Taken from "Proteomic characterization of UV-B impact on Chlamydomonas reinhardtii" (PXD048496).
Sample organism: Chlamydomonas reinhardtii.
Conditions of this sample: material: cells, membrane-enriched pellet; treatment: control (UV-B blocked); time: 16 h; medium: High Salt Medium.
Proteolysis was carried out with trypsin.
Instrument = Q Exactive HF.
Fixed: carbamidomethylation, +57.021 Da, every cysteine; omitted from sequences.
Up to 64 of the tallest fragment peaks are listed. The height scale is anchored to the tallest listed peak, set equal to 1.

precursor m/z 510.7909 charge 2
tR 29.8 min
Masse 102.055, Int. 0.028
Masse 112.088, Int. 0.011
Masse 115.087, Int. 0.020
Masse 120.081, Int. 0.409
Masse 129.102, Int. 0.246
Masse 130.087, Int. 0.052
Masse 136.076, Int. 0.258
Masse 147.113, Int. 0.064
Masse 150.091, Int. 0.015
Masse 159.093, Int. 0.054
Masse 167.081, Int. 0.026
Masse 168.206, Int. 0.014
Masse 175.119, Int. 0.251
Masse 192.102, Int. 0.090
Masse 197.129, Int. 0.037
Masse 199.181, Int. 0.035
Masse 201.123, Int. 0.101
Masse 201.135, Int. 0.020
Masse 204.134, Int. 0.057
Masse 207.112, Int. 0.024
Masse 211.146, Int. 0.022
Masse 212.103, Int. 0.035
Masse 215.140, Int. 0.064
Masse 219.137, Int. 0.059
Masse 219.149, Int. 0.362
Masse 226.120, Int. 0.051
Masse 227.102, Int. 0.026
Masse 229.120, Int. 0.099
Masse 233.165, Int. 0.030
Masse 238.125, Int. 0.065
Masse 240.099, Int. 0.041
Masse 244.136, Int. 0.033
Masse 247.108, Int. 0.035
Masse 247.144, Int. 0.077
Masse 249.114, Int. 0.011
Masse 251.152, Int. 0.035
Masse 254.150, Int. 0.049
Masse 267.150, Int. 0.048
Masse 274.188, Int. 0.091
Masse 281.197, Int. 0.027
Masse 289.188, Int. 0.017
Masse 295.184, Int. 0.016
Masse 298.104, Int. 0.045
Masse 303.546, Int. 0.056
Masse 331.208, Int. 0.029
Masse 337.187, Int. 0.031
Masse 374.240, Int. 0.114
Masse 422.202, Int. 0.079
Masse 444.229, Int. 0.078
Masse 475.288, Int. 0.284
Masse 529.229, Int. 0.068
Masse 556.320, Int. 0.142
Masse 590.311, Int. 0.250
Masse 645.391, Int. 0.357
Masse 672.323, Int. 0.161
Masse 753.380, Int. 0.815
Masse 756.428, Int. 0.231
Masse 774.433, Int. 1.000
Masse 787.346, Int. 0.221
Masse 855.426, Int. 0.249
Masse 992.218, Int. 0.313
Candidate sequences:
1. FVEGITGLGK (99%)
PTMs: none
Precursor mass error: +2.1 ppm
Intensity explained: 43%
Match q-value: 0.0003
Measured neutral mass: 1019.567 Da
Order taken from the database: F1-V2, G4-I5, G7-L8
Ion assignments:
y(1)+ 147.113
y(2)+ 204.134
y(4)+ 374.240
y(5)+ 475.288
y(7)+ 645.391
y(8)+ 774.433
b(2)+ 247.144
y(1)-H2O+ 129.102
y(1)-NH3+ 130.087
y(8)-H2O+ 756.428
a(2)+ 219.149
imm(E) 102.055
imm(F) 120.081